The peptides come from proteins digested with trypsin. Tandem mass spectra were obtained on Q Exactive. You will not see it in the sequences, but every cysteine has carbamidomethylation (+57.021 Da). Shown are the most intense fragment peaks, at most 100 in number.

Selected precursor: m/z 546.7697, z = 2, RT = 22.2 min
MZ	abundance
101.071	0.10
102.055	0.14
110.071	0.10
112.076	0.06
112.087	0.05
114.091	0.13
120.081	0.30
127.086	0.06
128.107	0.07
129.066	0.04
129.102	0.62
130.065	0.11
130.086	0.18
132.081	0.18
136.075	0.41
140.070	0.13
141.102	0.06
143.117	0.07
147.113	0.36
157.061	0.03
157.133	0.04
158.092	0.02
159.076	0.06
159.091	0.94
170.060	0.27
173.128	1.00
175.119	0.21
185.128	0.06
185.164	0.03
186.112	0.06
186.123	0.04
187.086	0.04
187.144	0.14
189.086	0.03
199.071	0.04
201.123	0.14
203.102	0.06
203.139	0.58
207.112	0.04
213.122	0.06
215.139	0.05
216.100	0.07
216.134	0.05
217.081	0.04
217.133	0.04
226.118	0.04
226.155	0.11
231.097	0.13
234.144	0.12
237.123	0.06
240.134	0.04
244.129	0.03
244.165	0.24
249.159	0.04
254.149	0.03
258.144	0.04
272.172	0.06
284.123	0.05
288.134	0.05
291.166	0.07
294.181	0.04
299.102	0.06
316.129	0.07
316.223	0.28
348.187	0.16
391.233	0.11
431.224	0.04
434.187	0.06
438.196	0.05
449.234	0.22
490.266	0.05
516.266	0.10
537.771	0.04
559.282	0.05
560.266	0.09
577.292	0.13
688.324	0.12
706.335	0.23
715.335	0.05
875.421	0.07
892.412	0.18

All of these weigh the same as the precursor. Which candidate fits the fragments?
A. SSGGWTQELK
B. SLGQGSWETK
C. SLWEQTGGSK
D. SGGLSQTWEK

C, i.e. SLWEQTGGSK. Matched b and y ions stand at 2 for A, 4 for B, 9 for C and 1 for D.

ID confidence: 0.99
Explained peaks:
m/z 147.11: y1
m/z 234.14: y2
m/z 291.17: y3
m/z 348.19: y4
m/z 449.23: y5
m/z 577.29: y6
m/z 706.34: y7
m/z 892.41: y8
m/z 201.12: b2
m/z 129.10: y1-H2O
m/z 130.09: y1-NH3
m/z 216.13: y2-H2O
m/z 431.22: y5-H2O
m/z 559.28: y6-H2O
m/z 560.27: y6-NH3
m/z 688.32: y7-H2O
m/z 438.20: y8-NH3^2+
m/z 173.13: a2
m/z 101.07: imm Q
m/z 102.06: imm E
m/z 159.09: imm W